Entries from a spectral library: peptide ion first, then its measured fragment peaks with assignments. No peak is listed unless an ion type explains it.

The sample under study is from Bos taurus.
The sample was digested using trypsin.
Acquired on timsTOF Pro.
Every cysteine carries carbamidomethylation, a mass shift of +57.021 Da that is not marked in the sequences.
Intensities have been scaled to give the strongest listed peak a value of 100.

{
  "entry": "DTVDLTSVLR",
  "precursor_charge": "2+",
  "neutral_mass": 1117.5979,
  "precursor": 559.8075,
  "mz_values": [298.141,413.163,474.303,544.260,575.348,688.431,803.459,884.513,902.528],
  "intensity_values": [5,5,35,5,31,36,100,5,16],
  "label": ["b3-18","b4-18","y4","b5","y5","y6","y7","y8-18","y8"]
}
Reliability: 0.99

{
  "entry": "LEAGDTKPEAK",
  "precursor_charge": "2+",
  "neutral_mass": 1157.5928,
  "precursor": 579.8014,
  "mz_values": [215.141,218.151,298.138,337.198,444.243,449.737,523.260,523.763,554.326,572.336,673.388,697.346,771.378,788.413,827.439,845.433,898.461,916.471,941.448,1027.502,1045.506,1158.597],
  "intensity_values": [7,3,5,6,35,3,21,22,3,10,24,5,3,21,2,22,6,100,6,26,15,45],
  "label": ["a2","y2","internal PEA","y6^2","y4","y9-18^2","y10^2","y10^2 isotope","y5-18","y5","y6","b7-18","y7-17","y7","y8-18","y8","y9-18","y9","b9","y10-18","y10","precursor"]
}
Reliability: 0.99

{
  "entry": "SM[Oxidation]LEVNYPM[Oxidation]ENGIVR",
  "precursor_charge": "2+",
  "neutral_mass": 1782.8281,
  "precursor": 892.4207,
  "mz_values": [235.079,348.155,387.267,459.181,477.196,548.270,576.270,690.307,775.387,834.409,836.332,853.373,867.459,931.458,1094.523,1208.561,1307.619,1549.773,1783.818],
  "intensity_values": [5,27,5,4,27,4,27,11,4,7,7,32,5,100,8,21,15,7,66],
  "label": ["b2","b3","y3","b4-18","b4","a5","b5","b6","y13^2","y7","b7-17","b7","y8-64","y8","y9","y10","y11","y13","precursor"]
}
Reliability: 0.99

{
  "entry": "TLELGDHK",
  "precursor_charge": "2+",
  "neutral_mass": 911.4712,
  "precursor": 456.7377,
  "mz_values": [284.171,399.197,438.203,569.299,611.299,680.331,698.341,811.421],
  "intensity_values": [6,4,6,37,2,29,100,13],
  "label": ["y2","y3","y4-18","y5","b6-18","y6-18","y6","y7"]
}
Reliability: 0.98

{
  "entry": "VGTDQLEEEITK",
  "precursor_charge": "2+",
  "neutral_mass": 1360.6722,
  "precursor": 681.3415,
  "mz_values": [248.159,355.155,372.172,373.173,483.215,486.248,490.282,501.227,552.767,586.320,594.289,596.301,603.293,614.304,619.327,631.815,725.347,730.356,748.366,844.405,861.454,872.398,972.482,984.424,989.511,1001.439,1086.525,1104.538,1205.589,1244.592,1262.605,1361.674],
  "intensity_values": [6,2,3,5,9,4,6,9,4,5,11,7,10,10,34,3,3,6,65,4,60,8,9,2,19,8,6,21,6,14,37,100],
  "label": ["y2","b4-18","internal LEE","b4","b5-18","y8-18^2","y4","b5","y9^2","a6","y10-18^2","b6-18","y10^2","b6","y5","y11^2","b7-18","y6-18","y6","a8","y7","b8","y8-17","b9-17","y8","b9","y9-18","y9","y10","y11-18","y11","precursor"]
}
Reliability: 0.99